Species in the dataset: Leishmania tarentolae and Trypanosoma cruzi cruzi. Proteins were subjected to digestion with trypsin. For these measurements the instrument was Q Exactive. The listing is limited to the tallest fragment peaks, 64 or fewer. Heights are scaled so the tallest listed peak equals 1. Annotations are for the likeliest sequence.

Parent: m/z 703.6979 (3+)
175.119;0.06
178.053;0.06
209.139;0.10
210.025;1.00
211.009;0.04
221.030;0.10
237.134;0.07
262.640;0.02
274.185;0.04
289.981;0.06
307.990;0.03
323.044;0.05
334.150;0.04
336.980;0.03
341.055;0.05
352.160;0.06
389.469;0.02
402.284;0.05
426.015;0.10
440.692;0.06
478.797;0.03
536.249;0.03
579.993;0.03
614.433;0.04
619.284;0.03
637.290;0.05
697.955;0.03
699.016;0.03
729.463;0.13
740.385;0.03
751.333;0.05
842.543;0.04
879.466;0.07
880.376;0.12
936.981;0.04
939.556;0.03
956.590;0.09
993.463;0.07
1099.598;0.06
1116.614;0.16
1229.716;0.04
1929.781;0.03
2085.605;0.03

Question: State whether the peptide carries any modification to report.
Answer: Yes - carbamidomethylation on C10.

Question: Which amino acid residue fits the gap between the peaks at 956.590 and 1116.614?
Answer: Observed 160.024, residue mass 160.031, matched to cysteine (C) with carbamidomethylation.

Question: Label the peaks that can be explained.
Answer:
ion	m/z
y1	175.119
a2	209.139
b2	237.134
y2	274.185
b3-H2O	334.150
b3	352.160
y3	402.284
b8²⁺	440.692
y8²⁺	478.797
b5	536.249
y5	614.433
b6-H2O	619.284
b6	637.290
y6	729.463
b7	751.333
y7	842.543
y15²⁺	879.466
b8	880.376
y16²⁺	936.981
y8-NH3	939.556
y8	956.590
b9	993.463
y9-NH3	1099.598
y9	1116.614
y10	1229.716

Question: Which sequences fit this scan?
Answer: HVDPSTNELC(+57.02)NLDLVKVR (prob. 0.99)

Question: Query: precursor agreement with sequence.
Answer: From the calculated m/z, 703.6968, an error of +1.6 ppm follows.

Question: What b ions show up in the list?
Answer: b2, b3, b5, b6, b7, b8 and b9.

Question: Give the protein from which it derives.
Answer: Uncharacterized protein (C4B63_11g81, A0A2V2VQK2, Trypanosoma cruzi), residues 177 to 194 (shared; other genes: 3).

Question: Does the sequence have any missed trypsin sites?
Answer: Missed cleavages: 1; C-terminal to K16.